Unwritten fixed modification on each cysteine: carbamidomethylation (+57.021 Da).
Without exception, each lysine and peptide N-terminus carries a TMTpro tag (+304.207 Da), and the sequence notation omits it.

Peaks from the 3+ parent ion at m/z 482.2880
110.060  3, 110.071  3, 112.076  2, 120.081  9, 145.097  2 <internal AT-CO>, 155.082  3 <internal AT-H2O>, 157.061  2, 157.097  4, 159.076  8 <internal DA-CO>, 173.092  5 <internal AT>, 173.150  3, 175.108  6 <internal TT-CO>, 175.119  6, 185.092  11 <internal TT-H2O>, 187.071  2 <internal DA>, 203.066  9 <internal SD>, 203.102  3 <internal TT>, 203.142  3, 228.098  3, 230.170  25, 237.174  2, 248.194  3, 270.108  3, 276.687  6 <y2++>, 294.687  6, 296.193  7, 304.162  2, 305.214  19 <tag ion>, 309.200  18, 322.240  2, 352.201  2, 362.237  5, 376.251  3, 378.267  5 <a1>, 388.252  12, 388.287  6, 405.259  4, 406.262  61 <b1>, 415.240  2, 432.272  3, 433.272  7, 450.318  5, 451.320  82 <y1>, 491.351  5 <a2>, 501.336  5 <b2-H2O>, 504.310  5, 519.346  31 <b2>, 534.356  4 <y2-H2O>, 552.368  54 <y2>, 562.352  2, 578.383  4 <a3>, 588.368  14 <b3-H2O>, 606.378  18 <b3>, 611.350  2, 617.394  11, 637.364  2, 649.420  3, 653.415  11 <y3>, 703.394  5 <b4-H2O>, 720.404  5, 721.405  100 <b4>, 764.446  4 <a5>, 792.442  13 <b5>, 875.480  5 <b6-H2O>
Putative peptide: TLSDATTK, probability 0.99
Modified residues: only the fixed ones; Formula: C50[13C]14H111N11[15N]4O21; Monoisotopic mass: 1443.8430 Da; Error: -0.6 ppm; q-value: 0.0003; From protein: CYFIP-related Rac1 interactor B (CYRIB, Q9NUQ9); Observed mass: 1443.842 Da; Order taken from the database: none

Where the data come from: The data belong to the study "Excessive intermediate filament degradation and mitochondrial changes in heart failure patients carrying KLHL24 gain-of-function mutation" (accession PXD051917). The sample was taken from Homo sapiens. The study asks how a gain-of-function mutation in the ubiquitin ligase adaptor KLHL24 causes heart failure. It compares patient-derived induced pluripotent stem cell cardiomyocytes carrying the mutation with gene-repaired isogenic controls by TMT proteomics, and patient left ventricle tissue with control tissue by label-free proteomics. Proteolysis was carried out with trypsin. Data were collected with HCD fragmentation on Orbitrap Exploris 480.